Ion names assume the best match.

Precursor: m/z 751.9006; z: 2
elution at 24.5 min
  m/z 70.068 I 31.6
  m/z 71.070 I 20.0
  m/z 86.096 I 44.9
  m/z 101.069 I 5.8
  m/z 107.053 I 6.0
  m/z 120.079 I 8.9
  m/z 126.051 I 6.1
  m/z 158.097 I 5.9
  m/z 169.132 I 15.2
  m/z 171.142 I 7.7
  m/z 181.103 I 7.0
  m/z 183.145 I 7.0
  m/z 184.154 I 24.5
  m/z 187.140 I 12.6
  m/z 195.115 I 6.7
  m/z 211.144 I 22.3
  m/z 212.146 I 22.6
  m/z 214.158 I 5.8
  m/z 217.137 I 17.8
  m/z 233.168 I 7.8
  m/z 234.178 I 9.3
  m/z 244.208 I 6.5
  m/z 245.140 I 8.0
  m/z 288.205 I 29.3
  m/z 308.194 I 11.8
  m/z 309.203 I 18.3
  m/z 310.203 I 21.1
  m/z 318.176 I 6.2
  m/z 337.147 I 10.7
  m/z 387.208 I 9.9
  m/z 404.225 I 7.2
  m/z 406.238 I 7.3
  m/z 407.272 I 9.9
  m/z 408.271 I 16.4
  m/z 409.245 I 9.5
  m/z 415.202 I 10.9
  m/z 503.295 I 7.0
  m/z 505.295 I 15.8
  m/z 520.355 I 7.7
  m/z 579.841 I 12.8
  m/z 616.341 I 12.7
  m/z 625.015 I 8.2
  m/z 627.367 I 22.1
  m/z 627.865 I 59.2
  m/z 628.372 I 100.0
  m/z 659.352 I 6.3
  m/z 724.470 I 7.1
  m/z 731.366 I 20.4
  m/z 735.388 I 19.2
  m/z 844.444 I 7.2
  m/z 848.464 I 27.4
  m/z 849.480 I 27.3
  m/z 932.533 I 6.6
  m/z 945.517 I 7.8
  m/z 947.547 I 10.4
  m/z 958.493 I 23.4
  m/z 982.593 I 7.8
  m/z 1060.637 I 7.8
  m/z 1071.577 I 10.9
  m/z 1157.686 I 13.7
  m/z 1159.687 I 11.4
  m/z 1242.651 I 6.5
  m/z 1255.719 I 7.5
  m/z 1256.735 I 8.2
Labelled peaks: 86.096 = imm. L/I, 120.079 = imm. F, 233.168 = a2, 288.205 = y2, 318.176 = b3, 415.202 = b4-NH3, 616.341 = y5, 659.352 = b6, 731.366 = y6, 844.444 = y7, 958.493 = y8, 1071.577 = y9, 1242.651 = y11
Putative IDs:
1. LFGNINLDNVDIR [confident, 99%]
Theoretical neutral mass: 1501.7889 Da
Error: -1.5 ppm
Share of listed intensity explained: 20%
Cleavages seen: 8 of 12
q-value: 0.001
Neutral mass: 1501.787 Da
Peptide ends: one end was not made by the enzyme

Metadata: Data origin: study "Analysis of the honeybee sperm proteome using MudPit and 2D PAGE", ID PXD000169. The sample material stems from Apis mellifera. Sample conditions: material: sperm; time: adult male, 2-3 weeks after emergence; method: MudPIT, strong cation exchange then C18, Agilent QTOF. For digestion, trypsin was used.